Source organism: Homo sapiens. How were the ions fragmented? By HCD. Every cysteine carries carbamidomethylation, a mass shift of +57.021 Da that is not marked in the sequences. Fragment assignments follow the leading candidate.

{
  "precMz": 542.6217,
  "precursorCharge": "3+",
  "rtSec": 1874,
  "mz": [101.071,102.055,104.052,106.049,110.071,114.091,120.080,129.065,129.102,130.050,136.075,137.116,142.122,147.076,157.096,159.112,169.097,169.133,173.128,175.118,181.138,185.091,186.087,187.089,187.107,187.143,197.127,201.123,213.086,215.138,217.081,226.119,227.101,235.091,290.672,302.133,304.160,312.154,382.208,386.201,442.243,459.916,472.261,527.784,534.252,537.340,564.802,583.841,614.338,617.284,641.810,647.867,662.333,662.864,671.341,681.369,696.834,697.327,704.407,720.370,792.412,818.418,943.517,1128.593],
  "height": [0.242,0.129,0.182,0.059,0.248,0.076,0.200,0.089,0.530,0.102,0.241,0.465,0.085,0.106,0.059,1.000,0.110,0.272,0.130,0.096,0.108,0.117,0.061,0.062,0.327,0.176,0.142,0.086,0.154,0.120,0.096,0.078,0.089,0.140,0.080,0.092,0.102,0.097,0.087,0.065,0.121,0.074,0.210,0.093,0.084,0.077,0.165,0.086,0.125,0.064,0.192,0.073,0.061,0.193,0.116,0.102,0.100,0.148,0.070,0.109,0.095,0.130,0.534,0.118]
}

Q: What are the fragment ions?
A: y1 +R = 175.118 | y2 +E = 304.160 | y4 +TE = 534.252 | y8 = 943.517 | y8^2+ = 472.261 | y10 +GQ = 1128.593 | y10^2+ = 564.802 | y11^2+ +V = 614.338 | y12^2+ +P = 662.864 | y12^3+ = 442.243 | y13^2+ +D = 720.370 | b2 +SV = 187.107 | b3 +D = 302.133 | y9-NH3^2+ = 527.784 | b2-H2O = 169.097 | a2 = 159.112 | internal-VDP = 312.154 | internal-PVGQ = 382.208 | imm Q = 101.071 | imm E = 102.055

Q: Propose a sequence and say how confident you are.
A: SVDPVGQPALKTEER 99%